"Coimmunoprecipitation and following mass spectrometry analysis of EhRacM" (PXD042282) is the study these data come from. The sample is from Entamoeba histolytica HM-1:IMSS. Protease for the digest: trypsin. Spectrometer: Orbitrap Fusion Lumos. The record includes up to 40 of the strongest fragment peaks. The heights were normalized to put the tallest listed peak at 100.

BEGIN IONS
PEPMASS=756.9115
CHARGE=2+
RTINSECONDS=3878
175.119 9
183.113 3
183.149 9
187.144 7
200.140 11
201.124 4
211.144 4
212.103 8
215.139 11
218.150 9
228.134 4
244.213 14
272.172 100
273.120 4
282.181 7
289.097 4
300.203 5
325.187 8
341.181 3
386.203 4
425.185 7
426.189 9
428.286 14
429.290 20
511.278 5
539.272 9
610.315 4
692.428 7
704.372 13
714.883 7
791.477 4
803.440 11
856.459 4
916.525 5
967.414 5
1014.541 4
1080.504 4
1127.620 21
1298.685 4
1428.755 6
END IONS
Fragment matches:
- 175.119: y1
- 272.172: y2
- 704.372: y6
- 803.440: y7
- 916.525: y8
- 1127.620: y10
- 1298.685: y12
- 215.139: b2
- 386.203: b4
- 187.144: a2
- 200.140: int NL-CO
- 212.103: int NP
- 228.134: int NL
- 273.120: int TGN
- 325.187: int PNL
First choice: LTGNPNLVFVADPR (confidence 0.99)
PTMs: none | Molecular formula: C68H109N19O20 | Mass error: -0.8 ppm | Explained intensity: 56% | Protein's organism: Entamoeba histolytica | Order not fixed by the main ion series: L1-T2, G3-N4, P5-N6, F9-D12